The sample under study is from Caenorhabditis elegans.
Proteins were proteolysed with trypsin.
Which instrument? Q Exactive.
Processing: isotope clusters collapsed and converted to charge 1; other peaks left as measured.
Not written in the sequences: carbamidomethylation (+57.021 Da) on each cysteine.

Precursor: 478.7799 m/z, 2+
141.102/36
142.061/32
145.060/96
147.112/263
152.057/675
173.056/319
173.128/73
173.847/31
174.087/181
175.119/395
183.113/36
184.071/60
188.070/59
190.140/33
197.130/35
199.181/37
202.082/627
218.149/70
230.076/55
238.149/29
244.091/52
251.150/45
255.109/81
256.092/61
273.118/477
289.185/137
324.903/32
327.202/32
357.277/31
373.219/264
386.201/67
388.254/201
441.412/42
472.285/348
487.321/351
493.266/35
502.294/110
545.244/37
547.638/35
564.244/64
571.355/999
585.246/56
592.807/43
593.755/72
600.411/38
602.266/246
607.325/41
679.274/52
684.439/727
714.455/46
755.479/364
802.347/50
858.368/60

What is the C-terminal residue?
R (arginine).

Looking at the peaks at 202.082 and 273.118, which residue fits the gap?
Gap: 71.036 | Match: alanine (A) | Residue mass: 71.037

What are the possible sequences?
NSAIVVPTR
Conf.: confident, 99%
Competing matches: none

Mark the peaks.
175.119 [y1], 373.219 [y3], 472.285 [y4], 571.355 [y5], 684.439 [y6], 755.479 [y7], 202.082 [b2], 273.118 [b3], 386.201 [b4], 184.071 [b2-H2O], 255.109 [b3-H2O], 256.092 [b3-NH3], 174.087 [a2], 197.130 [internal VP]